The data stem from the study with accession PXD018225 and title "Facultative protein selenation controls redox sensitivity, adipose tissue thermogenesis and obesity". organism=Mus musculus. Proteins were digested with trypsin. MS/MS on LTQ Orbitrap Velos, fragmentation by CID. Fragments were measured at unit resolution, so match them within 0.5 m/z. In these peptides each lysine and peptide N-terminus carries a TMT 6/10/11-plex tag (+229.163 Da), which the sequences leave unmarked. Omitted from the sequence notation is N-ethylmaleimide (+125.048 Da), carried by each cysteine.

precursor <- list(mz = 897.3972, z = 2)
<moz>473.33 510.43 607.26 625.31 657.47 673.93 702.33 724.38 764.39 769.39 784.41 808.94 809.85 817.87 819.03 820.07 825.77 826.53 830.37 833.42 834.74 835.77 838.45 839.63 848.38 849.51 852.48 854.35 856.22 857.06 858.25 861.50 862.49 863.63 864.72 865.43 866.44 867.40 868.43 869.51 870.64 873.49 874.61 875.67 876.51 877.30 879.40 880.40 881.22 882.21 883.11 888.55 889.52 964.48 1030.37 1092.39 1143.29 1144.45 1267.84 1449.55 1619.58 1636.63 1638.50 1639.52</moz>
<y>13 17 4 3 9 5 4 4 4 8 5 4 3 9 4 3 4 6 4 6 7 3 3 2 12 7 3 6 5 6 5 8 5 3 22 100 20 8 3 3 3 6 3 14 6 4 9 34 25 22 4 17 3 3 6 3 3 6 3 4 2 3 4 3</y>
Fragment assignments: 702.33 (b3), 764.39 (y6), 830.37 (b4), 873.49 (a5), 888.55 (precursor-H2O^2), 964.48 (y8), 1030.37 (b6), 1092.39 (y9), 1144.45 (b7), 1619.58 (b11)
Sequences that fit:
  DCEQAENWM[Oxidation]AAR [0.90]
Modifications: oxidation on M9 | Molecular formula: C71[13C]4H113N20[15N]O26S2 | Theoretical neutral mass: 1792.7712 Da | Precursor error: +4.8 ppm | Explained intensity: 10% | Backbone bonds with an ion: 5 of 11 | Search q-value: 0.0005